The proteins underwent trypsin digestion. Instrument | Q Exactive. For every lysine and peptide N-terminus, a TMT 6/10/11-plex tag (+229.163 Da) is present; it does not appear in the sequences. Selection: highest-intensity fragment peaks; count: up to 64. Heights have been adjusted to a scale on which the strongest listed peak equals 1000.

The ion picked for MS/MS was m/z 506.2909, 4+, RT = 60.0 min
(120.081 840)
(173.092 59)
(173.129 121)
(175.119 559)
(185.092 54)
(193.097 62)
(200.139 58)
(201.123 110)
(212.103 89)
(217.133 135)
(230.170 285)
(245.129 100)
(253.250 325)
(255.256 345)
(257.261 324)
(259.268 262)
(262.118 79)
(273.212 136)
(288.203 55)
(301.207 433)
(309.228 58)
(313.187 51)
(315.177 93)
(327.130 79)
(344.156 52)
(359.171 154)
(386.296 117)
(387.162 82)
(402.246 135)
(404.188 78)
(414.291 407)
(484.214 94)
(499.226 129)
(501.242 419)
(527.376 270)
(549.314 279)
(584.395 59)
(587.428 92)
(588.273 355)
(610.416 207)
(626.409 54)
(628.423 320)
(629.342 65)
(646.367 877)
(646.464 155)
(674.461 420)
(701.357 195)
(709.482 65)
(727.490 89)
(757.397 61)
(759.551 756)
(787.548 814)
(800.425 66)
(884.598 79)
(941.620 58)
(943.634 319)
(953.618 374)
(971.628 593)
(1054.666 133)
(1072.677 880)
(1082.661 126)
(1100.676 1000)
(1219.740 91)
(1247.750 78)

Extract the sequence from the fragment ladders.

For the precursor at m/z 506.2909 in charge state 4+, the neutral mass is 2021.134 Da.

From the C-terminus, the y series, with water plus one proton (19.018) as its origin:
y1 175.119: +156.101 = R
y2 288.203: +113.084 = L/I
y3 402.246: +114.043 = N
y4 549.314: +147.068 = F
y5 646.367: +97.053 = P
Between the last y ion and the whole peptide (MH+): 1375.77 = a gap, not read here

b series | from N-terminus | start H+ (1.007):
b1 587.428: +586.421 = K(+229.16) with the terminal +229.16
b2 674.461: +87.033 = S
b3 787.548: +113.087 = L/I
b4 884.598: +97.050 = P
b5 971.628: +87.030 = S
b6 1100.676: +129.048 = E
b7 1247.750: +147.074 = F

The complement of y 646.367 lies 129.03 from b 1247.750: E

The matched peptide reads KSLPSEFEPFNLR and has a calculated mass of 2021.135 Da. Caveat: nothing in these steps tells L from I.

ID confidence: very high
Explained peaks: {"175.119": "y1", "288.203": "y2", "402.246": "y3", "549.314": "y4", "646.367": "y5", "587.428": "b1", "674.461": "b2", "787.548": "b3", "884.598": "b4", "971.628": "b5", "1100.676": "b6", "1247.750": "b7", "629.342": "y5-NH3", "315.177": "y5-NH3^2", "757.397": "y6-H2O", "953.618": "b5-H2O", "1082.661": "b6-H2O", "646.464": "a2", "759.551": "a3", "943.634": "a5", "1072.677": "a6", "1219.740": "a7", "173.129": "internal-SL-CO", "185.092": "internal-PS", "201.123": "internal-SL", "217.133": "internal-PF-CO", "245.129": "internal-PF", "262.118": "internal-FN", "359.171": "internal-PFN", "120.081": "F immonium", "230.170": "intact tag"}